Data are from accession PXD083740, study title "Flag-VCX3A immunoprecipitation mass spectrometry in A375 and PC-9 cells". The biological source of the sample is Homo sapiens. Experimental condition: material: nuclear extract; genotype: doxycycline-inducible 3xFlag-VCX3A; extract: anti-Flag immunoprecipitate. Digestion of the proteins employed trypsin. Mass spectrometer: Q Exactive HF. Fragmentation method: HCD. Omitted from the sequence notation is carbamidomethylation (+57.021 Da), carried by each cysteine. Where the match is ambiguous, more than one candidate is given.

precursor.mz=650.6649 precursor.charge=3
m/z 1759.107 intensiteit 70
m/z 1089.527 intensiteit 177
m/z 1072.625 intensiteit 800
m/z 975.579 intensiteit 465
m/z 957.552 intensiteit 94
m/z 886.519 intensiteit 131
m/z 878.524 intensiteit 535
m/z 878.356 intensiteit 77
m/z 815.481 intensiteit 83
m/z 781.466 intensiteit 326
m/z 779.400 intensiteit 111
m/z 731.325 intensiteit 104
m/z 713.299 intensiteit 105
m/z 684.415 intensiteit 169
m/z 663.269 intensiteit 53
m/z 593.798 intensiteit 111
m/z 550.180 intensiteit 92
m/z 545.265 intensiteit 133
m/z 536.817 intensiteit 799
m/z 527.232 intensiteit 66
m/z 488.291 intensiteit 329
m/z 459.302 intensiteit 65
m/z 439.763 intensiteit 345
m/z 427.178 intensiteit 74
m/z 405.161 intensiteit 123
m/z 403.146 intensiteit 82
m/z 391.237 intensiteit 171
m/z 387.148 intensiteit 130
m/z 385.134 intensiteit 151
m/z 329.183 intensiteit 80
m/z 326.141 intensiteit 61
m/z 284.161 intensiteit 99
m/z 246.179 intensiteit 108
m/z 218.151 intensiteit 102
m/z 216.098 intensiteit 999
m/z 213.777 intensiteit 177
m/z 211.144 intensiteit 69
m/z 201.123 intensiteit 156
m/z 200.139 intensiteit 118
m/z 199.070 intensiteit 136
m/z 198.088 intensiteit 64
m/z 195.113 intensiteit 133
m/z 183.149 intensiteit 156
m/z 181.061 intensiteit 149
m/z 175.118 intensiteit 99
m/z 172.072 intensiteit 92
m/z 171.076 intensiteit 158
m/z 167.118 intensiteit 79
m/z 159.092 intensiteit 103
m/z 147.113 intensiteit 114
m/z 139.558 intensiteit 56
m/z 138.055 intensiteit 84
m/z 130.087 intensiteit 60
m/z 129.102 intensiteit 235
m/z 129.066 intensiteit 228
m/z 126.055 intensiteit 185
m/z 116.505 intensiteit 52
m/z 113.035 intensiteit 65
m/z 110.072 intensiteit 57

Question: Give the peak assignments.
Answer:
mz,ion
175.12,y(1) +R
459.30,y(4) +GVK
684.42,y(6) +PQ
781.47,y(7) +P
391.24,y(7) 2+
878.52,y(8) +P
439.76,y(8) 2+
975.58,y(9) +P
488.29,y(9) 2+
1072.63,y(10) +P
536.82,y(10) 2+
216.10,b(2) +TN
329.18,b(3) +I
731.33,b(7)
878.36,b(8) +M[Oxidation]
198.09,b(2)-H2O
199.07,b(2)-NH3
427.18,b(4)-NH3
167.12,internal PP-CO
195.11,internal PP
403.15,internal DESA

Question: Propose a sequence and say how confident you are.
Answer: TNIDESAM[Oxidation]PPPPPQGVKR [secure]

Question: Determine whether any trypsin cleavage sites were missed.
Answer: The missed-cleavage count is 1, with no cut after K17.